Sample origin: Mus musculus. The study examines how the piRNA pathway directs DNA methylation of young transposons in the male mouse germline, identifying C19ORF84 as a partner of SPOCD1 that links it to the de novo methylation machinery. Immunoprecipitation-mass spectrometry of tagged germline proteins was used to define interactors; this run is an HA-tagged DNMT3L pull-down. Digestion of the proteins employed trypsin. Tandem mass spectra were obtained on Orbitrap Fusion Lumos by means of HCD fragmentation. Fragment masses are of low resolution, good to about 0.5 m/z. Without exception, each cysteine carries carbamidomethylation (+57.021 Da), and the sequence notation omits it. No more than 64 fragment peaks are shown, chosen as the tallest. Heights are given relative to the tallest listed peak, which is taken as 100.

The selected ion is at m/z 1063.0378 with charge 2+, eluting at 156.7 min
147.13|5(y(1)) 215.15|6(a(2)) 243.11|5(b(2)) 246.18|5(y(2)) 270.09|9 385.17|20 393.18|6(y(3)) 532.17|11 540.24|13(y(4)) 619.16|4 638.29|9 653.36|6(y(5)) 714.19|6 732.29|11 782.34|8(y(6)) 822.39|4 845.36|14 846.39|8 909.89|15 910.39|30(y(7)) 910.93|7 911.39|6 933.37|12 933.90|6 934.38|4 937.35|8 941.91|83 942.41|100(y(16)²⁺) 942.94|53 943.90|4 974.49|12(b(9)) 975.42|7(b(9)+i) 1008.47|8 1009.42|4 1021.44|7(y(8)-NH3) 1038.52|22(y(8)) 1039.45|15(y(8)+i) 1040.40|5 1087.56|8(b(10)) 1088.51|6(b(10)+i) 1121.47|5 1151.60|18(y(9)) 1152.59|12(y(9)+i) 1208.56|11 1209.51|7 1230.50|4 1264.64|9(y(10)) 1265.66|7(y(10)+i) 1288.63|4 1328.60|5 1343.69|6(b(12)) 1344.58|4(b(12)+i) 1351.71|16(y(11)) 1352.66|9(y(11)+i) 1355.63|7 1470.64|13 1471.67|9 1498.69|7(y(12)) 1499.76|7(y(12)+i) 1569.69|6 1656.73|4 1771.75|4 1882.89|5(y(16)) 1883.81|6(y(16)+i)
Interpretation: LEPGDDFSLIQQEIFM(+15.99)VK [0.90]
PTMs: oxidation on M16 | Elemental formula: C96H149N21O31S | Mass error: +7.6 ppm | Measured neutral mass: 2124.061 Da | Order not fixed by the main ion series: L1-E2, P3-D6